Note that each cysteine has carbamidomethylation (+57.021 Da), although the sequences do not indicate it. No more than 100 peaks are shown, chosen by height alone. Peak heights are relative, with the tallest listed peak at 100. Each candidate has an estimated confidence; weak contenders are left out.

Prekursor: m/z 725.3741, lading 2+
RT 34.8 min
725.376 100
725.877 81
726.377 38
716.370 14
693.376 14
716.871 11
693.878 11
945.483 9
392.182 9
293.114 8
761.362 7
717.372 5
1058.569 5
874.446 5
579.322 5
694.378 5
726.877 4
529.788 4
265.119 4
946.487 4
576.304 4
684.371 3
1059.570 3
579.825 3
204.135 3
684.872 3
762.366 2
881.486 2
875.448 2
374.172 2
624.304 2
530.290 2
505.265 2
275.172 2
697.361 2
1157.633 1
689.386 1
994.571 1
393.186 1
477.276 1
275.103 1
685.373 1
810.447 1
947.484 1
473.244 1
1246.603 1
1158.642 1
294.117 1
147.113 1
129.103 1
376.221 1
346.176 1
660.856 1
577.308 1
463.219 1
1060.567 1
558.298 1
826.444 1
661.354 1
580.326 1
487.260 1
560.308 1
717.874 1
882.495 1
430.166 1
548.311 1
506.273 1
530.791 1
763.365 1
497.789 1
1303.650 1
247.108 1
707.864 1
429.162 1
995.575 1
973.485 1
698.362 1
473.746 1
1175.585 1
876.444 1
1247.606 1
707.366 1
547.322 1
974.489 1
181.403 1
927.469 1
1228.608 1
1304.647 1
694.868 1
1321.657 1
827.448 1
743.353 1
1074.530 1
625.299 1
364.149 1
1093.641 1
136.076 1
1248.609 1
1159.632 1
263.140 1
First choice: EYVIALHM[Oxidation]TTAGK (confidence 0.99)
Mods: oxidation on M8 | Formula: C64H104N16O20S | Monoisotopic mass: 1448.7334 Da | Error: +0.2 ppm | Taxon: Homo sapiens | Order not fixed by the main ion series: none
Peak annotations:
y1	147.11
y2	204.14
y3	275.17
y4	376.22
y6	624.30
y7	761.36
y8	874.45
y9	945.48
y9^2	473.24
y10	1058.57
y10^2	529.79
y11	1157.63
y11^2	579.32
y12^2	660.86
b2	293.11
b3	392.18
b4	505.27
b5	576.30
b6	689.39
b7	826.44
b8	973.49
b9	1074.53
b10	1175.59
y1-H2O	129.10
y6-CH4SO	560.31
y7-CH4SO	697.36
y7-H2O	743.35
y8-CH4SO	810.45
y9-CH4SO	881.49
y9-H2O	927.47
y10-CH4SO	994.57
y10-CH4SO^2	497.79
y11-CH4SO	1093.64
y11-CH4SO^2	547.32
b2-H2O	275.10
b3-H2O	374.17
b4-H2O	487.26
b5-H2O	558.30
b11-H2O	1228.61
a2	265.12
a5	548.31
precursor-CH4SO^2	693.38
precursor-H2O^2	716.37
precursor^2	725.38
internal YV	263.14
immonium Y	136.08
b2+i	294.12
b3+i	393.19
y9^2+i	473.75
b4+i	506.27
y10^2+i	530.29
y10^2+2i	530.79
b5+i	577.31
y11^2+i	579.83
y11^2+2i	580.33
y12^2+i	661.35
precursor-CH4SO^2+i	693.88
precursor-CH4SO^2+2i	694.38
y7-CH4SO+i	698.36
precursor-H2O^2+i	716.87
precursor-H2O^2+2i	717.37
precursor-H2O^2+3i	717.87
precursor^2+i	725.88
precursor^2+2i	726.38
precursor^2+3i	726.88
y7+i	762.37
y7+2i	763.37
b7+i	827.45
y8+i	875.45
y8+2i	876.44
y9-CH4SO+i	882.50
y9+i	946.49
y9+2i	947.48
b8+i	974.49
y10-CH4SO+i	995.58
y10+i	1059.57
y10+2i	1060.57
y11+i	1158.64

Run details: This sample is of Homo sapiens origin. enzyme=trypsin. Fragmented using HCD.